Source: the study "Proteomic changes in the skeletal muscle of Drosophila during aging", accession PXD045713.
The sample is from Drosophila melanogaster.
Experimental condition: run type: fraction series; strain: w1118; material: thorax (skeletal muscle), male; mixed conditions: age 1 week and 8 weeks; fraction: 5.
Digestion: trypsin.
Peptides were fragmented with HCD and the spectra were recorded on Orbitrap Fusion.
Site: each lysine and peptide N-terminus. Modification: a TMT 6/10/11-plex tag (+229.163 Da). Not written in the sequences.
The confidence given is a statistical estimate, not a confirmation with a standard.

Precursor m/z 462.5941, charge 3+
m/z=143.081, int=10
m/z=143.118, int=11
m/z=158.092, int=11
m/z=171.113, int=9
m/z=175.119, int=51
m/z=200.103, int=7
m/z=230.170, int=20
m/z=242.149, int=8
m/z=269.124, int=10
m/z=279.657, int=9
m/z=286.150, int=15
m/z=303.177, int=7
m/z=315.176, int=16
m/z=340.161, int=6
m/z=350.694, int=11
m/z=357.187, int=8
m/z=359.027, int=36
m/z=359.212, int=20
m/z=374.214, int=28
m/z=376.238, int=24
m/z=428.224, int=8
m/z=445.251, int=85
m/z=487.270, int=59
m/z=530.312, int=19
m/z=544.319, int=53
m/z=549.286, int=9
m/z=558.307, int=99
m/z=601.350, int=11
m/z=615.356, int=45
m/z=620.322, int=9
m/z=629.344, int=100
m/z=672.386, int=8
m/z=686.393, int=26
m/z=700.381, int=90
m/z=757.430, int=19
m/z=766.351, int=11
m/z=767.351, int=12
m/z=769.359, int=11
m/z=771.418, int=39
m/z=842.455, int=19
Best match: EQAAAAAVAAQR
Certainty: high
Formula: C55[13C]4H101N18[15N]O19
Matched intensity: 84%
Backbone bonds with an ion: 11 of 11
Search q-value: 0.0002
Protein match: LP18708p (nocte, Q9W2U7)
Location: 2221-2232
Organism: Drosophila melanogaster
Observed mass: 1384.760 Da
Interpreted peaks: 143.081 int(AA); 143.118 int(AV-CO); 158.092 y1-NH3; 171.113 int(AV); 175.119 y1; 200.103 int(QA); 230.170 whole tag; 242.149 int(AAV); 286.150 y2-NH3; 303.177 y2; 357.187 y3-NH3; 359.212 b1; 374.214 y3; 428.224 y4-NH3; 445.251 y4; 487.270 b2; 530.312 a3; 544.319 y5; 558.307 b3; 601.350 a4; 615.356 y6; 629.344 b4; 672.386 a5; 686.393 y7; 700.381 b5; 757.430 y8; 771.418 b6; 842.455 b7